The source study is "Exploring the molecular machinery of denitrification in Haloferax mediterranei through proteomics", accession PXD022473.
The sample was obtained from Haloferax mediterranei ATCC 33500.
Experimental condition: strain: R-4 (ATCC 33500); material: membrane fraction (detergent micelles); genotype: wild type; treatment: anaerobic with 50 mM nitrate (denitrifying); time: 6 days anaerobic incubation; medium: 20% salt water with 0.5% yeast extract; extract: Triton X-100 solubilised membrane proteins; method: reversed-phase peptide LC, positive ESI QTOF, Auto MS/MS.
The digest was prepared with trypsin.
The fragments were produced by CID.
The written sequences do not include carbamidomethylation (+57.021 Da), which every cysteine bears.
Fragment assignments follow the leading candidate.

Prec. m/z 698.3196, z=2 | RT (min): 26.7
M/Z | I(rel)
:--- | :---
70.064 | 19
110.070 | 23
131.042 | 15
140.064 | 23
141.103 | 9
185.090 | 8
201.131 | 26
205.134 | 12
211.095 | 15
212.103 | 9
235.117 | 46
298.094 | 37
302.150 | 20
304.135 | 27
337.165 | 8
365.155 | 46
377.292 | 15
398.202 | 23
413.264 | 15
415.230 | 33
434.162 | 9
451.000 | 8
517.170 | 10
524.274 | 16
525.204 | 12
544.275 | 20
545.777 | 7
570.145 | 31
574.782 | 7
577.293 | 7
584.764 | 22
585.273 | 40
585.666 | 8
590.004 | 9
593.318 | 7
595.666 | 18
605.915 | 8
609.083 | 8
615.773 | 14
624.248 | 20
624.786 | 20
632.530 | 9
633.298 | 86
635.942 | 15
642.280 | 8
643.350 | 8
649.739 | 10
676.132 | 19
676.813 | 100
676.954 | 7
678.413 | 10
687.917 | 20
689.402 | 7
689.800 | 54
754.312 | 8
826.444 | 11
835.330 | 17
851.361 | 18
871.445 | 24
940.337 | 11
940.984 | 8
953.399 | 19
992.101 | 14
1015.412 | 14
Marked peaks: 70.06 imm(P), 110.07 imm(H), 337.17 a3, 365.16 b3, 398.20 y4-NH3, 415.23 y4, 544.28 y5, 584.76 y10++, 624.25 b5, 624.79 y11-NH3++, 633.30 y11++, 643.35 y6, 689.80 prec-NH3++, 871.45 y8
First choice: (+43.01)-SPHCVEVEPNGK - 85%
Monoisotopic mass: 1394.6249 Da
Precursor error: -0.2 ppm
Share of listed intensity explained: 33%
Bonds covered: 8 of 11
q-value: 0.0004
Protein's organism: Haloferax mediterranei
Measured neutral mass: 1394.625 Da
Order not shown by the fragments: P9-K12